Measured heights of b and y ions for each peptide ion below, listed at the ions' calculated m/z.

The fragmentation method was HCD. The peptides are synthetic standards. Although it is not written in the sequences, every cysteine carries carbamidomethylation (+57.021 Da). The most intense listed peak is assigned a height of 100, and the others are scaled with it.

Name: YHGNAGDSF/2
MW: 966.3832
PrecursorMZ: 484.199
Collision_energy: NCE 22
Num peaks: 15
166.086 96 y1+
253.118 57 y2+
300.630 1 b6++
301.130 12 b2+
358.151 10 b3+
368.145 3 y3+
401.659 30 b8++
425.167 2 y4+
472.194 8 b4+
496.204 2 y5+
543.231 19 b5+
600.253 17 b6+
715.279 80 b7+
802.311 100 b8+
804.327 2 y8+

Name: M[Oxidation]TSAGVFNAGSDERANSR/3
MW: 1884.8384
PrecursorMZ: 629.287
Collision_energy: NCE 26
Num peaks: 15
249.090 32 b2+
336.122 4 b3+
366.691 7 y6++
407.159 3 b4+
496.231 4 y9++
531.750 5 y10++
563.249 2 b6+
588.771 14 y11++
662.305 58 y12++
711.840 15 y13++
732.375 3 y6+
740.350 83 y14++
775.869 61 y15++
819.385 100 y16++
869.909 17 y17++

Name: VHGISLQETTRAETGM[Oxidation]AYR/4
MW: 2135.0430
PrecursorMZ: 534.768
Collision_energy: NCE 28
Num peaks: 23
175.119 7 y1+
237.135 15 b2+
278.631 1 y4++
294.156 7 b3+
304.182 5 b6++
307.142 2 y5++
338.182 11 y2+
357.666 2 y6++
368.211 7 b7++
407.240 6 b4+
409.219 19 y3+
494.272 44 b5+
556.255 6 y4+
586.280 21 y10++
607.356 38 b6+
613.276 8 y5+
636.804 60 y11++
701.325 100 y12++
714.324 5 y6+
735.415 12 b7+
765.354 26 y13++
790.905 6 b15++
864.423 2 b16++

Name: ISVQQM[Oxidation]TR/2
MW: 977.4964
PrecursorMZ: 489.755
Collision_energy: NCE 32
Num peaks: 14
175.119 8 y1+
201.123 44 b2+
276.134 1 y4++
276.167 12 y2+
300.192 2 b3+
340.163 23 y5++
389.697 15 y6++
423.202 18 y3+
428.250 1 b4+
433.213 3 y7++
551.261 69 y4+
679.319 100 y5+
778.388 58 y6+
865.420 94 y7+

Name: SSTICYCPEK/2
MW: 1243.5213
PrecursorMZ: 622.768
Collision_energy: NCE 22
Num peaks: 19
147.113 6 y1+
175.071 8 b2+
276.119 14 b3+
276.155 1 y2+
373.208 23 y3+
389.203 11 b4+
428.670 6 y6++
485.212 12 y7++
533.239 15 y4+
535.736 30 y8++
549.234 4 b5+
579.252 5 y9++
696.302 26 y5+
712.297 3 b6+
856.333 100 y6+
872.328 4 b7+
969.417 28 y7+
1070.464 14 y8+
1098.423 2 b9+

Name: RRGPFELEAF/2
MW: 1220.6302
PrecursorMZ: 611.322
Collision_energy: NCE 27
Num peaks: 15
166.086 17 y1+
237.123 15 y2+
307.680 3 b5++
313.210 8 b2+
366.166 2 y3+
370.231 3 b3+
372.201 36 b6++
428.743 8 b7++
493.264 100 b8++
528.783 41 b9++
743.395 2 b6+
852.414 4 y7+
909.435 4 y8+
985.521 2 b8+
1065.536 2 y9+

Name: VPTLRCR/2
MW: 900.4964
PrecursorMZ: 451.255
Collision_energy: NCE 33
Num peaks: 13
175.119 11 y1+
197.128 6 b2+
298.176 1 b3+
302.671 3 y4++
335.150 5 y2+
353.195 5 y5++
401.721 100 y6++
491.251 1 y3+
567.361 3 b5+
604.335 2 y4+
705.382 6 y5+
727.392 2 b6+
802.435 6 y6+

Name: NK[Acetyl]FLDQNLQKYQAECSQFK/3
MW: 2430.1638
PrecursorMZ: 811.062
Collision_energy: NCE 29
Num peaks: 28
147.113 7 y1+
285.156 100 b2+
294.181 12 y2+
422.240 4 y3+
432.224 30 b3+
509.272 8 y4+
545.308 5 b4+
644.803 12 y10++
660.335 1 b5+
669.302 12 y5+
708.832 3 y11++
765.375 4 y12++
788.394 1 b6+
798.345 13 y6+
822.396 8 y13++
869.382 30 y7+
886.425 15 y14++
902.437 2 b7+
943.939 28 y15++
997.441 18 y8+
1000.481 34 y16++
1005.473 6 b16++
1015.521 1 b8+
1074.015 66 y17++
1143.579 3 b9+
1160.504 25 y9+
1288.599 13 y10+
1416.658 6 y11+

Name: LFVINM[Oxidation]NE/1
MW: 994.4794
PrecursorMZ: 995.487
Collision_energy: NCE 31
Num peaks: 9
261.160 100 b2+
360.228 54 b3+
409.139 21 y3+
473.312 7 b4+
523.182 28 y4+
587.355 5 b5+
636.266 7 y5+
734.391 4 b6+
735.334 3 y6+

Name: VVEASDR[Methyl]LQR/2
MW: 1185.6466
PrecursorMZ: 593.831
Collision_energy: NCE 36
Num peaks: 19
175.119 95 y1+
199.144 95 b2+
303.178 16 y2+
328.187 25 b3+
351.206 7 y5++
394.722 4 y6++
399.224 7 b4+
416.262 23 y3+
430.241 100 y7++
486.256 12 b5+
494.762 25 y8++
544.296 34 y9++
586.378 12 y4+
771.400 32 b7+
788.437 2 y6+
859.474 2 y7+
884.484 7 b8+
988.517 7 y8+
1012.542 36 b9+

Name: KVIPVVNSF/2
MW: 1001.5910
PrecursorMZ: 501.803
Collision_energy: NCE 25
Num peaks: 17
166.086 33 y1+
228.171 5 b2+
253.118 48 y2+
318.726 2 b6++
341.255 100 b3+
367.161 16 y3+
375.747 3 b7++
419.263 10 b8++
438.307 2 b4+
466.230 8 y4+
537.376 30 b5+
565.298 1 y5+
636.444 50 b6+
662.351 98 y6+
750.487 37 b7+
775.435 4 y7+
837.519 22 b8+

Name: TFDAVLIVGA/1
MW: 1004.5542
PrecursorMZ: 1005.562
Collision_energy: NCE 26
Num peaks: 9
246.145 5 y3+
364.150 11 b3+
435.187 26 b4+
472.313 3 y5+
534.256 50 b5+
647.340 100 b6+
760.424 44 b7+
859.492 8 b8+
916.514 3 b9+